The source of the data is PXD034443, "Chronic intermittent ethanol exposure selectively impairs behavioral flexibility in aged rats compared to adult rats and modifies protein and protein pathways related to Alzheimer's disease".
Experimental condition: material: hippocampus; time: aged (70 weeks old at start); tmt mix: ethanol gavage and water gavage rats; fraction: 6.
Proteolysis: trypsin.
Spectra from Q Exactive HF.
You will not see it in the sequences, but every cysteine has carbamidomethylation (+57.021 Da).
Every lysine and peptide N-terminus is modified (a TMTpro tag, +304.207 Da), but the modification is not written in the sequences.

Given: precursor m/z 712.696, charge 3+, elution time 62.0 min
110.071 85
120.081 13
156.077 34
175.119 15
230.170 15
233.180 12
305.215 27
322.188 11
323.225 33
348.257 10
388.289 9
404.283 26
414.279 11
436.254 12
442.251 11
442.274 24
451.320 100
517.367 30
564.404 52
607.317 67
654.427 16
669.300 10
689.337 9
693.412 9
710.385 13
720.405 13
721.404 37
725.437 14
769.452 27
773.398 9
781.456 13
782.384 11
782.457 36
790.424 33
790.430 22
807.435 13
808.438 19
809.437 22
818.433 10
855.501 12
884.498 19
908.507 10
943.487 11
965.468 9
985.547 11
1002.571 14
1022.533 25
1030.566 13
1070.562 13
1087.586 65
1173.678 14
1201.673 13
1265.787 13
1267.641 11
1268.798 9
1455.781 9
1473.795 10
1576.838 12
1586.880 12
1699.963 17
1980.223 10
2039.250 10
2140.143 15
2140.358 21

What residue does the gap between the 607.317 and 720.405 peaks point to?
Here the gap is 113.088, a match for leucine or isoleucine (L/I) with its residue mass of 113.084.

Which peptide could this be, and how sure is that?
{"MGNISVDSSCGCLK": "firm, 99%"}

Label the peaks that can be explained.
305.215: tag ion, 436.254: b1, 451.320: y1, 564.404: y2, 607.317: b3, 720.405: b4, 781.456: y4, 807.435: b5

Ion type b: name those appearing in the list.
b1, b3, b4 and b5.